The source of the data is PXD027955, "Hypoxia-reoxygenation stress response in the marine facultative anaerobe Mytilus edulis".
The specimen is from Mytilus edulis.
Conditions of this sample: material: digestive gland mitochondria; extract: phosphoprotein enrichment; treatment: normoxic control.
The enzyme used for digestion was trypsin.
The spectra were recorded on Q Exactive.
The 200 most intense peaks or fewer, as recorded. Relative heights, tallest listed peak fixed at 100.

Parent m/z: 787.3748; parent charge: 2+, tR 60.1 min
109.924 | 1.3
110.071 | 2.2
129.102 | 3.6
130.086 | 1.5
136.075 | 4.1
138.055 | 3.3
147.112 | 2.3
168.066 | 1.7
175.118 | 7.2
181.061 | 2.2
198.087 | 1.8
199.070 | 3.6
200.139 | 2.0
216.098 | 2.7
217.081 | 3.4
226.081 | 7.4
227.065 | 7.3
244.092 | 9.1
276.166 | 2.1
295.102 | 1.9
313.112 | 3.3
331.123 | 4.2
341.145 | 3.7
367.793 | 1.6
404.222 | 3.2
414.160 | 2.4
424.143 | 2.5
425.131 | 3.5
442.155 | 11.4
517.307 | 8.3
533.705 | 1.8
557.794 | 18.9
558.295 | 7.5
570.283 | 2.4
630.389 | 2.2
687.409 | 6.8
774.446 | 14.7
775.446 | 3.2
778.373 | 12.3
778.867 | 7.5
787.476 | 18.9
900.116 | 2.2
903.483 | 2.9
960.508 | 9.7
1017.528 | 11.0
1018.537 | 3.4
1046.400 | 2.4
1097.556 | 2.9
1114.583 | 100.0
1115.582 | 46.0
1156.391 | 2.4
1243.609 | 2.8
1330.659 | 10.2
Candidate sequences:
1. QDSEPGGESGILQTR: 0.99
Modified residues: none; Error: -1.9 ppm; Share of listed intensity explained: 81%; Cleavages seen: 13 of 14; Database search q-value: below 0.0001; From protein: Ubiquitin-like-conjugating enzyme ATG3 (MEDL_6550, A0A8S3Q4G9); Protein's organism: Mytilus edulis; Residues the ladder does not order: Q1-D2
Peak labels: 175.118 y1+, 199.070 internal SE-H2O, 216.098 a2+, 217.081 internal SE, 226.081 b2-H2O+, 227.065 b2-NH3+, 244.092 b2+, 276.166 y2+, 313.112 b3-H2O+, 331.123 b3+, 341.145 internal EPGG, 404.222 y3+, 442.155 b4-H2O+, 517.307 y4+, 557.794 y11++, 558.295 y11++ iso1, 630.389 y5+, 687.409 y6+, 774.446 y7+, 775.446 y7+ iso1, 778.373 precursor-H2O++, 903.483 y8+, 960.508 y9+, 1017.528 y10+, 1018.537 y10+ iso1, 1097.556 y11-NH3+, 1114.583 y11+, 1115.582 y11+ iso1, 1243.609 y12+, 1330.659 y13+